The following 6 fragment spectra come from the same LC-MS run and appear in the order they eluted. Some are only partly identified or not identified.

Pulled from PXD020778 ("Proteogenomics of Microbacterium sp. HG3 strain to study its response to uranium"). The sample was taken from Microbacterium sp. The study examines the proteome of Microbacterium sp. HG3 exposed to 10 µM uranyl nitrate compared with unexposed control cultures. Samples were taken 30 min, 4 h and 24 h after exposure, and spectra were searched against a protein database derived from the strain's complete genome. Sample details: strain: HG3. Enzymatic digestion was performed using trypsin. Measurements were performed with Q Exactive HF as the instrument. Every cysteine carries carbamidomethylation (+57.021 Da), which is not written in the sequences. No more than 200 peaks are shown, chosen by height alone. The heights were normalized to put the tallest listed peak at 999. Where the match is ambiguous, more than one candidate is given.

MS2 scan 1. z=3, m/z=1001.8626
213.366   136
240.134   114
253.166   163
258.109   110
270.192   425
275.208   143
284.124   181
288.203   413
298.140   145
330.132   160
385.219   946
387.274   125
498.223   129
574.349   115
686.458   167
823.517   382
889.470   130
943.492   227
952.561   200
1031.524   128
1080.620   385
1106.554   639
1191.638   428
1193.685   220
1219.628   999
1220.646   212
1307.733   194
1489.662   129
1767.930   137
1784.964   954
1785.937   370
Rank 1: LRN[+0.9840]GTEVTAYIPGEGHNLQEHSLVLVR (80%) or another sequence or form (20%)
Interpreted peaks: [(387.274, "y3"), (686.458, "y6"), (823.517, "y7"), (952.561, "y8"), (1080.620, "y9"), (1193.685, "y10"), (1307.733, "y11"), (1784.964, "y16"), (270.192, "b2"), (385.219, "b3"), (943.492, "b9"), (1106.554, "b10"), (1219.628, "b11"), (1767.930, "y16-NH3"), (253.166, "b2-NH3"), (1191.638, "a11"), (258.109, "internal QE"), (284.124, "internal PGE")]

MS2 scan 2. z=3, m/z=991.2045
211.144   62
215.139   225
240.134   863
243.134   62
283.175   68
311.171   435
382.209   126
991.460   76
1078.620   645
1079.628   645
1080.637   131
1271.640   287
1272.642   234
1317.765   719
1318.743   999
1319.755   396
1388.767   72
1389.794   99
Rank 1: EDVLKAAETATAAPAAAAPAAPAPLEVSPLR as its M+2 isotope (60%) or another sequence or form (40%)
Interpreted peaks: [(1078.620, "y10"), (1317.765, "y13"), (1388.767, "y14"), (1271.640, "b13"), (240.134, "internal AAP"), (311.171, "internal AAPA"), (382.209, "internal PAAAA"), (1079.628, "y10 13C"), (1080.637, "y10 13C2"), (1272.642, "b13 13C")]

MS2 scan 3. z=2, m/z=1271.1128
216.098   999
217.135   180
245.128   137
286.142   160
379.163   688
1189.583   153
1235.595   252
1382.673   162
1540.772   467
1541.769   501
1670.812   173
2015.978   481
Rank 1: TNYFPFTEPSAELDLWHPTFK as its M+1 isotope (60%) or another sequence or form (40%)
Interpreted peaks: [(1540.772, "y13"), (216.098, "b2"), (379.163, "b3"), (217.135, "internal FP-CO"), (245.128, "internal FP"), (1541.769, "y13 13C")]

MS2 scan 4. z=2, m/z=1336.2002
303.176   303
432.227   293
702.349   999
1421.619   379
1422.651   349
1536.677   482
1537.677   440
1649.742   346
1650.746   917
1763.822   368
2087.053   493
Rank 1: ALLTDAPILLLDESTSSLDGVNEQR as its M+1 isotope (50%) or ALLTDAPILLLDESTSSLDGVN[+0.9840]EQR (5%) or another sequence or form (45%)
Interpreted peaks, assuming the first: [(303.176, "y2"), (432.227, "y3"), (702.349, "y6"), (1421.619, "y13"), (1536.677, "y14"), (1649.742, "y15"), (1537.677, "y14 13C"), (1650.746, "y15 13C")]

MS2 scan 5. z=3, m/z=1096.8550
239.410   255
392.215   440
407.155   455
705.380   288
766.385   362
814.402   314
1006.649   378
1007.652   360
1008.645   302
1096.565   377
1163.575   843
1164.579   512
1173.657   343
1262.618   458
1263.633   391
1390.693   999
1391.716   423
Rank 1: YDQLFVPEFNAGAMENAGAVTFTETYVFR as its M+1 isotope (55%) or another sequence or form (45%)
Interpreted peaks: [(814.402, "y6"), (1163.575, "y9"), (1262.618, "y10"), (1390.693, "y12"), (407.155, "b3"), (766.385, "b6"), (1164.579, "y9 13C")]

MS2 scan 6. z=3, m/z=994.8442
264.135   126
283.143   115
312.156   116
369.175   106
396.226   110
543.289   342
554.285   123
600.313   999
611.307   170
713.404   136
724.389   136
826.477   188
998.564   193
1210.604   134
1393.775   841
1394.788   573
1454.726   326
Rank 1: DYSSEVAIGPVDLEIPAGGITALIGPNGAGK as its M+1 isotope (60%) or another sequence or form (40%)
Interpreted peaks: [(543.289, "y6"), (600.313, "y7"), (713.404, "y8"), (826.477, "y9"), (998.564, "y11"), (1393.775, "y16"), (283.143, "internal PAGG"), (312.156, "internal PVD"), (369.175, "internal GPVD"), (396.226, "internal PAGGI"), (554.285, "internal PVDLE"), (1394.788, "y16 13C")]